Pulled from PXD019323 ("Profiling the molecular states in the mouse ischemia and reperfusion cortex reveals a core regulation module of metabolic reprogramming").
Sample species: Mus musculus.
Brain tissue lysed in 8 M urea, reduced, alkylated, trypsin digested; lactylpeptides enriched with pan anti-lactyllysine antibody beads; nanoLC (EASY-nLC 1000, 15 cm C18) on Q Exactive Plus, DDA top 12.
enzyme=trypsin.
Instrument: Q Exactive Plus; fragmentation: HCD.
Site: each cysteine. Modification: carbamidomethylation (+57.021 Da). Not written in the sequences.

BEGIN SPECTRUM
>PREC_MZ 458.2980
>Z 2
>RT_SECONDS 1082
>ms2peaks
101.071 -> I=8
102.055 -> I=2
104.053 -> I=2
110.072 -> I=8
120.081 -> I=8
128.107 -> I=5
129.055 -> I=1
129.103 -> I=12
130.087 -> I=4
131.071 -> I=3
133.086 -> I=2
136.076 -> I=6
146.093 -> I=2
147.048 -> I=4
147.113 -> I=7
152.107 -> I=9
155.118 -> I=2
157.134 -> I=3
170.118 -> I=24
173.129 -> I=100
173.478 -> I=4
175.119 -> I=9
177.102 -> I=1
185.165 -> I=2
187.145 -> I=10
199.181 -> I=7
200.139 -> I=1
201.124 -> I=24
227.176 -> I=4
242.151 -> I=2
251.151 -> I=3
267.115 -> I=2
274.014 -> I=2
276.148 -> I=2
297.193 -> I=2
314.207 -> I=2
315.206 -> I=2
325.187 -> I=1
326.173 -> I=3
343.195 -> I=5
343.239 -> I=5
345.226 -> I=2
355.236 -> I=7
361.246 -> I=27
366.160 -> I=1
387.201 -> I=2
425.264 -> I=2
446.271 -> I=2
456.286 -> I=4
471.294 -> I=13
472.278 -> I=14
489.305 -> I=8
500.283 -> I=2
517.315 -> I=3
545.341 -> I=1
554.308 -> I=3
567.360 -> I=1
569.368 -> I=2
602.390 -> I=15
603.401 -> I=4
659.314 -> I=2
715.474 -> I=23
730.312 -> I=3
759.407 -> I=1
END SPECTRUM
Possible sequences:
1. TVLLQK[+86.0368]K: 90%
Molecular formula: C42H78N10O12 | Share of listed intensity explained: 63% | Bonds covered: 5 of 6 | Source protein: SH3 and multiple ankyrin repeat domains protein 1 (Shank1, D3YZU1) | Species: Mus musculus | Neutral mass: 914.581 Da | Stretches of unproven order: T1-V2
Explained peaks:
- 101.071: immonium Q
- 129.103: y1-H2O
- 130.087: y1-NH3
- 147.113: y1
- 173.129: a2
- 199.181: internal LL-CO
- 201.124: b2
- 227.176: internal LL
- 242.151: internal LQ
- 314.207: b3
- 355.236: internal LLQ
- 361.246: y2
- 456.286: internal LQK[+86.0368]
- 471.294: y3-H2O
- 472.278: y3-NH3
- 489.305: y3
- 569.368: internal LLQK[+86.0368]
- 602.390: y4
- 715.474: y5